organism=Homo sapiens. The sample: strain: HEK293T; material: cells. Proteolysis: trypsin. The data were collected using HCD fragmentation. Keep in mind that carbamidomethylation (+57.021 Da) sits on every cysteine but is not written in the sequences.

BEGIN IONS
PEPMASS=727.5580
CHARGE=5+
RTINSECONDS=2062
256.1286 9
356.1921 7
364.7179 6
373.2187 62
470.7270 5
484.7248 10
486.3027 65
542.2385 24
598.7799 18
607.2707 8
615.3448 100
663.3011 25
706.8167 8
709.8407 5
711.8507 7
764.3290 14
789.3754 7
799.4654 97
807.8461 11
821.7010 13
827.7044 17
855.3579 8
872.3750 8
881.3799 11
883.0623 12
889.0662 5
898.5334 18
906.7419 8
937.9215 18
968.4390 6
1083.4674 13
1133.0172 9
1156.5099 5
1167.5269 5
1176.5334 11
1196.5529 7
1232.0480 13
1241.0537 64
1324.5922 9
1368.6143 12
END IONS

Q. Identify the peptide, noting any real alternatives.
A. TKSHDDGNIDLESDSFLKFDSEPSAVALELPTR [secure, 99%]

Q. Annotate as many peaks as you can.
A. 256.1286 (int(PSA)), 356.1921 (y3-17), 364.7179 (y6^2), 373.2187 (y3), 484.7248 (b9^2), 486.3027 (y4), 542.2385 (b10^2), 598.7799 (b11^2), 615.3448 (y5), 663.3011 (b12^2), 706.8167 (b13^2), 764.3290 (b14^2), 799.4654 (y7), 807.8461 (b15^2), 827.7044 (b22^3), 855.3579 (b8), 872.3750 (b16-18^2), 881.3799 (b16^2), 889.0662 (b24^3), 898.5334 (y8), 937.9215 (b17^2), 968.4390 (b9), 1083.4674 (b10), 1133.0172 (b20^2), 1167.5269 (b21-18^2), 1176.5334 (b21^2), 1196.5529 (b11), 1232.0480 (b22-18^2), 1241.0537 (b22^2), 1324.5922 (b24-17^2), 1368.6143 (b25^2)

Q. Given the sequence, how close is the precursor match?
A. Error in ppm: +1.5 (calculated m/z 727.5569).

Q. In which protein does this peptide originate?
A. Protein SON (SON, P18583), residues 140 to 172.

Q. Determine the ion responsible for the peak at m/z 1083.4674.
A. m/z 1083.4674 is assigned as b10, that is, the first 10 residues (TKSHDDGNID), charge 1+.